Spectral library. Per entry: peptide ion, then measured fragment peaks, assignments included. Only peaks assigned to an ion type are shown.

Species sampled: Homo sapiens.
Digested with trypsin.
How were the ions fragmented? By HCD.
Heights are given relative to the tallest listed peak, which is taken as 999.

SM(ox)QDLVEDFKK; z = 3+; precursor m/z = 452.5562
#1 765.41 <300> "y6"
#2 666.35 <930> "y5"
#3 648.33 <329> "y5-H2O"
#4 591.24 <237> "b5"
#5 573.23 <121> "b5-H2O"
#6 563.25 <131> "a5"
#7 552.79 <140> "y9-NH3++"
#8 552.29 <95> "y9-H2O++"
#9 537.30 <346> "y4"
#10 527.25 <121> "b5-CH4SO"
#11 478.16 <614> "b4"
#12 460.15 <101> "b4-H2O"
#13 422.28 <355> "y3"
#14 414.16 <111> "b4-CH4SO"
#15 363.13 <92> "b3"
#16 357.18 <128> "internal QDL"
#17 324.67 <198> "y5-H2O++"
#18 276.17 <272> "internal FK"
#19 275.21 <224> "y2"
#20 245.08 <135> "internal ED"
#21 244.09 <151> "internal QD"
#22 235.08 <270> "b2"
#23 229.12 <90> "internal DL"
#24 211.64 <110> "y3++"
#25 201.12 <129> "internal DL-CO"
#26 171.08 <117> "b2-CH4SO"
#27 147.11 <191> "y1"
#28 130.09 <99> "y1-NH3"
#29 129.10 <999> "y1-H2O"
#30 120.08 <350> "imm. F"
#31 102.06 <179> "imm. E"
Estimated confidence: 0.99